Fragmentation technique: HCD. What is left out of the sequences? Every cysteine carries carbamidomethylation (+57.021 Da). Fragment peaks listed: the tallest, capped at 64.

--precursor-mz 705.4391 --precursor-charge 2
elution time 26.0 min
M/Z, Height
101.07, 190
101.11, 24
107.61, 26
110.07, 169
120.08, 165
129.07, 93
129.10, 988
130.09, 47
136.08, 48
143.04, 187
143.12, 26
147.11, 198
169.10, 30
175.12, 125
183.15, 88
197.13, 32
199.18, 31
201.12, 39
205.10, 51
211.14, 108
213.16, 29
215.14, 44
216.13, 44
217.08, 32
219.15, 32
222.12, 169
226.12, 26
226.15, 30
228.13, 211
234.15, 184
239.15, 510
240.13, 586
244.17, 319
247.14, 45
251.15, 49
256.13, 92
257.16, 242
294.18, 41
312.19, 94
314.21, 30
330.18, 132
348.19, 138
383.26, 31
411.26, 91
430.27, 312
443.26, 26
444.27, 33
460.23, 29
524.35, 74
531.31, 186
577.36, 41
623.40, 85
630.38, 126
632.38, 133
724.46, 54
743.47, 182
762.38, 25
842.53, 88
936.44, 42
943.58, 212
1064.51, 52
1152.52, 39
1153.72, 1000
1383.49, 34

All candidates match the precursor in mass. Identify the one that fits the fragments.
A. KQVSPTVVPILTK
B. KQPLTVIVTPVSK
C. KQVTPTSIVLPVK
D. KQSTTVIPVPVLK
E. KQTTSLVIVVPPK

KQPLTVIVTPVSK (B).

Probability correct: 99%
Marked peaks:
147.11  y(1)+ +K
234.15  y(2)+ +S
430.27  y(4)+ +PV
531.31  y(5)+ +T
630.38  y(6)+ +V
743.47  y(7)+ +I
842.53  y(8)+ +V
943.58  y(9)+ +T
1153.72  y(11)+ +PL
577.36  y(11)++
257.16  b(2)+ +KQ
632.38  b(12)++
129.10  y(1)-H2O+
130.09  y(1)-NH3+
216.13  y(2)-H2O+
239.15  b(2)-H2O+
240.13  b(2)-NH3+
101.11  a(1)+
183.15  int. PL-CO
197.13  int. PV
201.12  int. TV
211.14  int. PL
213.16  int. VI
215.14  int. LT
226.12  int. QP
294.18  int. PLT-H2O
312.19  int. PLT
411.26  int. PLTV
101.07  Imm-Q